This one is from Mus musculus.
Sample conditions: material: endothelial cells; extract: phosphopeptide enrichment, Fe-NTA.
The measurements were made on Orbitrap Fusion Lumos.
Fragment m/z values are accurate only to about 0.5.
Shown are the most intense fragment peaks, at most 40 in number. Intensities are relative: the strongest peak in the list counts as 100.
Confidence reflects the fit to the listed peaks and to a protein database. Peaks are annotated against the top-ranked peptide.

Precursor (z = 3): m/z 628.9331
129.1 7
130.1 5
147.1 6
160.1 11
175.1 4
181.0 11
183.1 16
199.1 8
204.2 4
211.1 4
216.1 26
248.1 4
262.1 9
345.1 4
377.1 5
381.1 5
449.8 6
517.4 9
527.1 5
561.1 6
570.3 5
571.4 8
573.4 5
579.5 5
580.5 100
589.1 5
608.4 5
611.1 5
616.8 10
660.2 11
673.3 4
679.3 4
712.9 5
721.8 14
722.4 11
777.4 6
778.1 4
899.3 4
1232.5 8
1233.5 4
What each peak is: {"y1": 147.1, "y2": 262.1, "y3": 377.1, "y12(2+)": 722.4, "y15(2+)": 899.3, "b2": 216.1, "b3": 345.1, "b15(3+)": 580.5, "y1-H2O": 129.1, "y5-H3PO4": 561.1, "y6-H3PO4": 660.2, "y10-H3PO4(2+)": 573.4, "y11-H3PO4": 1232.5, "y11-H3PO4(2+)": 616.8, "y12-H3PO4(2+)": 673.3, "y13-H3PO4(2+)": 721.8, "b2-NH3": 199.1, "y11-H3PO4 M+1": 1233.5}
First choice: SQEPISNDQKVS[Phospho]DDDK
Probability: 0.95
Lower-ranked matches: SQEPIS[Phospho]NDQKVSDDDK (confidence 0.05)
The doubt is over which residue is modified.
Molecular formula: C72H118N21O36P